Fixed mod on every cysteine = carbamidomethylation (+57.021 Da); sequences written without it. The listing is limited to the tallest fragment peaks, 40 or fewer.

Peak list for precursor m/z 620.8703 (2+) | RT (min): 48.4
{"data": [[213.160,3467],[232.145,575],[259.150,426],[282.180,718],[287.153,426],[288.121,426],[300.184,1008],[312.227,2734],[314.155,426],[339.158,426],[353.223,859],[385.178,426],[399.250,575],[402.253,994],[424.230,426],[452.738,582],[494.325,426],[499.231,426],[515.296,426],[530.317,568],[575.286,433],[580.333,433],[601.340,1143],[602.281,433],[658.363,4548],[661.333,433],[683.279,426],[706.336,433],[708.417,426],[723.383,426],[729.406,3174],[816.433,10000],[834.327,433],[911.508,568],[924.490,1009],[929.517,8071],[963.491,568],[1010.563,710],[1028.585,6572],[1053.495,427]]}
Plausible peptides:
1) VIVLSAGAQGIGR (confidence 0.99)
Elemental formula: C54H97N17O16; Theoretical neutral mass: 1239.7299 Da; Backbone bonds with an ion: 6 of 12; Observed mass: 1239.726 Da; Order taken from the database: V1-I2, A8-R13
Labelled peaks: 601.340: y6; 658.363: y7; 729.406: y8; 816.433: y9; 929.517: y10; 1028.585: y11; 213.160: b2; 312.227: b3; 911.508: y10-H2O

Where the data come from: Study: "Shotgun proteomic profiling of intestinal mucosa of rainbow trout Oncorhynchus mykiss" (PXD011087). The sample is from Oncorhynchus mykiss. Posterior intestinal mucosa scraped, pooled from 3 fish, lysed in urea/thiourea/CHAPS buffer, FASP digestion with trypsin/Lys-C, iRT peptides spiked; microflow C18 LC on TripleTOF 5600+, information-dependent acquisition (Top-40) for library, SWATH for quantification. Recorded for this sample: material: posterior intestinal mucosa; treatment: Yersinia ruckeri biotype 2 (A7959-11) bath exposure; time: 3 days post exposure; extract: FASP tryptic digest. Digestion: trypsin. The mass spectrometer used for acquisition was TripleTOF 5600.